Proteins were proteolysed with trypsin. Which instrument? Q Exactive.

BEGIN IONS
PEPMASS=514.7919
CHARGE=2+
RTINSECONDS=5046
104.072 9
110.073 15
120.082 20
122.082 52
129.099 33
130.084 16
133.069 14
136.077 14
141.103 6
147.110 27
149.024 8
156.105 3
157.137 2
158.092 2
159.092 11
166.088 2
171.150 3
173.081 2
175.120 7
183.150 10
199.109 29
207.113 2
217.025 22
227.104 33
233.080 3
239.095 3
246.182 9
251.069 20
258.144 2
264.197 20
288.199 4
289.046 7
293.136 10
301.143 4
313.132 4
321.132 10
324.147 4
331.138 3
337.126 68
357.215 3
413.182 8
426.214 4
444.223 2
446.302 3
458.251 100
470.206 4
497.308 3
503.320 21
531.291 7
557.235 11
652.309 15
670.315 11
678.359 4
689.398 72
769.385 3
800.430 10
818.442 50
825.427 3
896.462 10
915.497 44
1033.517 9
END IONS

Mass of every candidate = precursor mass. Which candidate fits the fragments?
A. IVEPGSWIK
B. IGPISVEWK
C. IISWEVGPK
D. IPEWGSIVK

Choice D (IPEWGSIVK). How many b and y ions does each candidate match? 4 for A, 3 for B, 3 for C and 9 for D.

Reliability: 99%
Peak labels: y1-NH3 = 130.084 | y1 = 147.110 | W immonium = 159.092 | a2 = 183.150 | internal PE-CO = 199.109 | internal PE = 227.104 | y2 = 246.182 | internal GSI = 258.144 | internal WGS-H2O = 313.132 | internal WGS = 331.138 | internal GSIV = 357.215 | internal PEW = 413.182 | internal WGSI = 444.223 | y4 = 446.302 | y8 2+ = 458.251 | internal PEWG = 470.206 | y5 = 503.320 | internal PEWGS = 557.235 | b6-H2O = 652.309 | b6 = 670.315 | y6 = 689.398 | y7-H2O = 800.430 | y7 = 818.442 | y8 = 915.497